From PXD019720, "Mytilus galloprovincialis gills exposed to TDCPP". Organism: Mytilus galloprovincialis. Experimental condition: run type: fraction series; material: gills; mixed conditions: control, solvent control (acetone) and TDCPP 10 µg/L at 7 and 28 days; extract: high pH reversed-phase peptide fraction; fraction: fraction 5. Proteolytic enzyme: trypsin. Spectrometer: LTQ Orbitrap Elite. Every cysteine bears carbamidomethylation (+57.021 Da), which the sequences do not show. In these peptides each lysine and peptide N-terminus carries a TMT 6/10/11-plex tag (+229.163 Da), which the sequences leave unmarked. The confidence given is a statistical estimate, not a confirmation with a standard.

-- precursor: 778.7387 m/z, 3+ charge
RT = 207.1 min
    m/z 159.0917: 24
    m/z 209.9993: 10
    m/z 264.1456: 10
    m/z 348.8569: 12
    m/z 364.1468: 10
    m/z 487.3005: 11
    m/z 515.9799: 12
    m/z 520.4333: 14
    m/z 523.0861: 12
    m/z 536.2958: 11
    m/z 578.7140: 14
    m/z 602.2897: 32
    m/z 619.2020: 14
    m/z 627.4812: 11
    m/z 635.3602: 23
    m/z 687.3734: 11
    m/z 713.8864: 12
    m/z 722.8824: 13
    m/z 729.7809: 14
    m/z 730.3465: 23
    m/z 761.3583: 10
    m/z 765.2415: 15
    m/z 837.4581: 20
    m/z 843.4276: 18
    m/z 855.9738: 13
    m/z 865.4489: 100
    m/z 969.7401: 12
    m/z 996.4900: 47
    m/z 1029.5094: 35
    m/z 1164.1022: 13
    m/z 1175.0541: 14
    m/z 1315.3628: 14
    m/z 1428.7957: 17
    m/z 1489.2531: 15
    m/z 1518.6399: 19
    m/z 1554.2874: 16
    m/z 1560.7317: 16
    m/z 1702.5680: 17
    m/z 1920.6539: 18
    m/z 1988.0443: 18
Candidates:
  ELYTEMPVLWLQPESNR, probability 0.90
Modified residues: only the fixed ones | Monoisotopic mass: 2333.1929 Da | Share of listed intensity explained: 43% | Cleavages seen: 7 of 16 | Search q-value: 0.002 | Source protein: Uncharacterized protein (MGAL_10B083861, A0A8B6GFG3) | Residues: 911-927 | Species: Mytilus galloprovincialis | Measured neutral mass: 2333.194 Da | Order not fixed by the main ion series: E1-Y3, T4-E5, P7-L9, P13-R17
Ion assignments: 159.0917 [imm. W], 602.2897 [y5], 635.3602 [b3], 730.3465 [y6], 837.4581 [a5], 843.4276 [y7], 865.4489 [b5], 996.4900 [b6], 1029.5094 [y8]